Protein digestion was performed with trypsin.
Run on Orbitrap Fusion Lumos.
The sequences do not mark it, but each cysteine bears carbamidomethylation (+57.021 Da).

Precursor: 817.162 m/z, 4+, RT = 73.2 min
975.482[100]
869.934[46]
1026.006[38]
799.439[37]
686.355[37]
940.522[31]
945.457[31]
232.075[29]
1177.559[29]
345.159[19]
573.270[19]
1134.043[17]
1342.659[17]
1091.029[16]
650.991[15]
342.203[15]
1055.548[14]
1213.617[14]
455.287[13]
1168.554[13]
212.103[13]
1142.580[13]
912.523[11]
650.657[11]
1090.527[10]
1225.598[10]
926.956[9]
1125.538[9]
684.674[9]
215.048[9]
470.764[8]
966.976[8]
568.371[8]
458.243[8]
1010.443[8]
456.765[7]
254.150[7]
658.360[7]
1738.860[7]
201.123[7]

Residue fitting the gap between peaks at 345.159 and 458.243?
Taking the difference yields 113.084, in agreement with leucine or isoleucine (L/I), residue mass 113.084.

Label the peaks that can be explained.
y8 at 940.52, y8^2 at 470.76, y9 at 1055.55, y10 at 1142.58, y11 at 1213.62, y12 at 1342.66, y16 at 1738.86, y16^2 at 869.93, y17^2 at 926.96, y18^2 at 975.48, y18^3 at 650.66, y19^2 at 1026.01, y20^2 at 1090.53, y21^2 at 1134.04, y22^2 at 1177.56, b2 at 232.08, b3 at 345.16, b4 at 458.24, b5 at 573.27, b6 at 686.36, b7 at 799.44, b8 at 912.52, y18-NH3^2 at 966.98, y22-H2O^2 at 1168.55, y23-NH3^2 at 1225.60, a6 at 658.36, internal LS at 201.12, internal PN at 212.10, internal ILD at 342.20, internal ILDI at 455.29, y18^3+i at 650.99, y20^2+i at 1091.03

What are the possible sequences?
ACILDILLSSETPNPDAIEASN[Deamidated]GTIQEHKK
Confidence: 0.99

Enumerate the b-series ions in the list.
b2, b3, b4, b5, b6, b7 and b8.

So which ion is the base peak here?
The ion y18^2 gives the peak at m/z 975.482; it corresponds to the last 18 residues (PNPDAIEASNGTIQEHKK), charge 2+.

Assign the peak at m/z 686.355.
Peak m/z 686.355 -> b6: the first 6 residues (ACILDI), charge 1+.

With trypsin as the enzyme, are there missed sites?
1 skipped, after K29.